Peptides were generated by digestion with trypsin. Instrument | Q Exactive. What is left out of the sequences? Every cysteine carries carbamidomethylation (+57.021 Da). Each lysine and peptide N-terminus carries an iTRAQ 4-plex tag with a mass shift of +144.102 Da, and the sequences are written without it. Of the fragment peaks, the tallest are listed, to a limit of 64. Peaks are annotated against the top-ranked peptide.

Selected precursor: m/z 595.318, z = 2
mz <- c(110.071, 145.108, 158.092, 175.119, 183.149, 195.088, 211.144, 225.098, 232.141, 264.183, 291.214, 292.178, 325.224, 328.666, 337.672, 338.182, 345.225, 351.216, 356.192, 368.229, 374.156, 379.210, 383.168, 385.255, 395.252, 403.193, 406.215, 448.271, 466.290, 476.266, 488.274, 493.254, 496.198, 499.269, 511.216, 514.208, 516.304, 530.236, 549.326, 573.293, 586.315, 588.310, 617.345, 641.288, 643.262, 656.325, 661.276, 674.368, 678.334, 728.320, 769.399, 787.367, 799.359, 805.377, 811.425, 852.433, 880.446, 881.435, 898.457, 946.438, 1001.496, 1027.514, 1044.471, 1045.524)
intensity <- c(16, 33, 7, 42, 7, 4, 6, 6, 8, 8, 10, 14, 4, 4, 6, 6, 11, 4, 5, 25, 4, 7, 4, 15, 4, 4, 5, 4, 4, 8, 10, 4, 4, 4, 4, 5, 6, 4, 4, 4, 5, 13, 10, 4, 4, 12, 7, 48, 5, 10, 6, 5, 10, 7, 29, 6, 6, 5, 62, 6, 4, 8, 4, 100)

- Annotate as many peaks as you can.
  y8 898.457; y6 674.368; y1 175.119; whole tag 145.108; y7 811.425; y3-NH3 368.229; imm. H 110.071; y3 385.255; b1 292.178; b5-H2O 656.325; y5 617.345; a3 488.274; a1 264.183; b2 379.210; int. PL-CO 183.149; y1-NH3 158.092; b6 805.377; int. PL 211.144; y8-H2O 880.446; b5^2 337.672; int. SH 225.098; b6-H2O 787.367; y7^2 406.215; parent-H2O^2 586.315; y8-NH3 881.435; b6^2 403.193; b5-H2O^2 328.666; int. HG 195.088; b4 573.293; a2 351.216; int. SHGT 383.168; y4-NH3 499.269

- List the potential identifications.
  FSHGTMPLR 99%